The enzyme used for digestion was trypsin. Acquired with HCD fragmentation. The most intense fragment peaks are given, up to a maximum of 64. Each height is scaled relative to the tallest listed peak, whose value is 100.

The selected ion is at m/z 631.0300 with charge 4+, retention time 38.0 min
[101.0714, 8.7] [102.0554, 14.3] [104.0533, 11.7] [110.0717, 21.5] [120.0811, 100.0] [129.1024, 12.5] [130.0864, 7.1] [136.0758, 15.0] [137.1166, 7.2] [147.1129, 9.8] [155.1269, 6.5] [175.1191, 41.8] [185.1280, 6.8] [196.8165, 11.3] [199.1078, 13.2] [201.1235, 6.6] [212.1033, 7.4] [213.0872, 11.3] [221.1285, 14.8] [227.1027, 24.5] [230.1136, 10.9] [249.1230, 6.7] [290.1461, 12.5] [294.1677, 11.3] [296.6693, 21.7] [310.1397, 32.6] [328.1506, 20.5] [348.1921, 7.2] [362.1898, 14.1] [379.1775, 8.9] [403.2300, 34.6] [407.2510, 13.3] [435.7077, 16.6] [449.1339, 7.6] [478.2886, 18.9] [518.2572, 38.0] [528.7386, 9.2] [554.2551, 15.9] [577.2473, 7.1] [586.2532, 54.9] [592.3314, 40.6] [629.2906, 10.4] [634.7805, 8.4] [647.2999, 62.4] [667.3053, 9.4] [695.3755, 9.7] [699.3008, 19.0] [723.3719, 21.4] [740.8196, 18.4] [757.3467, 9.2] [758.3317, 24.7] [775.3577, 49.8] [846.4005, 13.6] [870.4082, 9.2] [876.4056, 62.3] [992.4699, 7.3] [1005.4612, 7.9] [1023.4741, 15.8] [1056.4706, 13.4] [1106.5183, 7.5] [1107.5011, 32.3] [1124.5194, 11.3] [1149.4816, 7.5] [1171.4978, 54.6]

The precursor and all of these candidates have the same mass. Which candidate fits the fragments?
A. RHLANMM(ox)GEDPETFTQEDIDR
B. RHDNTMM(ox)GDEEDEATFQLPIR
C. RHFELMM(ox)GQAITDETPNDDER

(A)
The b and y ions that match come to 24 for A, 2 for B and 2 for C.

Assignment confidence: 99%
Identified fragments:
imm. F	120.0811
y5	647.2999
y7	876.4056
b10 2+	586.2532
b10	1171.4978
y6	775.3577
y1	175.1191
b5	592.3314
y4	518.2572
y3	403.2300
internal PET-H2O	310.1397
y9-NH3	1107.5011
y6-NH3	758.3317
internal PE	227.1027
b5 2+	296.6693
imm. H	110.0717
b6	723.3719
internal PET	328.1506
b12 2+	699.3008
b4	478.2886
b13-H2O 2+	740.8196
b7 2+	435.7077
y9-NH3 2+	554.2551
y8	1023.4741
internal TF-CO	221.1285
imm. E	102.0554
b6 2+	362.1898
b9	1056.4706
b3	407.2510
internal PE-CO	199.1078
y2	290.1461
imm. M	104.0533
b2	294.1677
internal DP	213.0872
y9	1124.5194
internal TQ	230.1136
y5-H2O	629.2906
a6	695.3755
y11-NH3 2+	667.3053
b7	870.4082
y6-H2O	757.3467
b9 2+	528.7386
y6-H2O 2+	379.1775
imm. Q	101.0714
b11 2+	634.7805
y8-H2O	1005.4612
internal M(ox)GED	449.1339
y9-H2O	1106.5183
internal TQ-H2O	212.1033
b9-CH4SO	992.4699
b10-H2O 2+	577.2473
internal LA	185.1280
internal TF	249.1230